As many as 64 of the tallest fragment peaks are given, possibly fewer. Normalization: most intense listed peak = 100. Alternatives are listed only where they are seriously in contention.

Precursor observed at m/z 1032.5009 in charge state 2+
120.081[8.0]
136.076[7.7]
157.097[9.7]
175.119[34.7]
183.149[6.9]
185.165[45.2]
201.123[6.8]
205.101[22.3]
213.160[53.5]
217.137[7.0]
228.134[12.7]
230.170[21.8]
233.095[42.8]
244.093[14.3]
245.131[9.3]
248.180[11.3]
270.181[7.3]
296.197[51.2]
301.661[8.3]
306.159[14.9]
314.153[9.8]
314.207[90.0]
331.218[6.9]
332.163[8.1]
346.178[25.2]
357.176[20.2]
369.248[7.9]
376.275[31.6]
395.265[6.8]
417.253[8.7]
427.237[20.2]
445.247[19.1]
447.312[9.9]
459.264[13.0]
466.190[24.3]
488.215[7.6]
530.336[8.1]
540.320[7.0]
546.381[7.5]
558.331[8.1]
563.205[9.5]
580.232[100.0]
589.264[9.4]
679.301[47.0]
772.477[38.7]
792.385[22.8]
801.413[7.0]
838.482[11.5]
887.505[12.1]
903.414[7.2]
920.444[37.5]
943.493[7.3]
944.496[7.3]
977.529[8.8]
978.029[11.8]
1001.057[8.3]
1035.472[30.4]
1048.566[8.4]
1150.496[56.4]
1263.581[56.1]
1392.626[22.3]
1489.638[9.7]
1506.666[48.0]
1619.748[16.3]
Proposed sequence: LVTMLNELDDQLVNC(+57.02)MR
Estimated probability: 99%
Elemental formula: C85H146N24O29S3
Calculated monoisotopic mass: 2062.9850 Da
Precursor mass error: +1.1 ppm
Explained intensity: 78%
Backbone bonds with an ion: 15 of 16
Protein match: Glycolate oxidase iron-sulfur subunit (DQK91_10495, A0A6P1ZFR7)
Location: 7-23
Taxon: Oceanidesulfovibrio marinus
Neutral mass: 2062.987 Da
Fragment assignments: y1 = 175.119, y2 = 306.159, y3 = 466.190, y4 = 580.232, y5 = 679.301, y6 = 792.385, y7 = 920.444, y8 = 1035.472, y9 = 1150.496, y10 = 1263.581, y11 = 1392.626, y12 = 1506.666, y13 = 1619.748, b2 = 213.160, b3 = 314.207, b4 = 445.247, b5 = 558.331, b7 = 801.413, y4-NH3 = 563.205, y7-NH3 = 903.414, y12-NH3 = 1489.638, b3-H2O = 296.197, b4-H2O = 427.237, b5-H2O = 540.320, a2 = 185.165, a4 = 417.253, a5 = 530.336, int. VT = 201.123, int. TM-CO = 205.101, int. ML-CO = 217.137, int. LN = 228.134, int. TM = 233.095, int. NE = 244.093, int. ML = 245.131, int. VTM-H2O = 314.153, int. VTM = 332.163, int. TML = 346.178, int. LNE = 357.176, int. MLNE = 488.215

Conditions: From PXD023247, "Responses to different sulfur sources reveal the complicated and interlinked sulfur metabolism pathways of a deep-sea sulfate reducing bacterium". Source species: Oceanidesulfovibrio marinus. Recorded for this sample: run type: fraction series; strain: CS1; material: cells. Proteins were cut into peptides with trypsin. Mass spectrometer Q Exactive Plus, fragmentation HCD.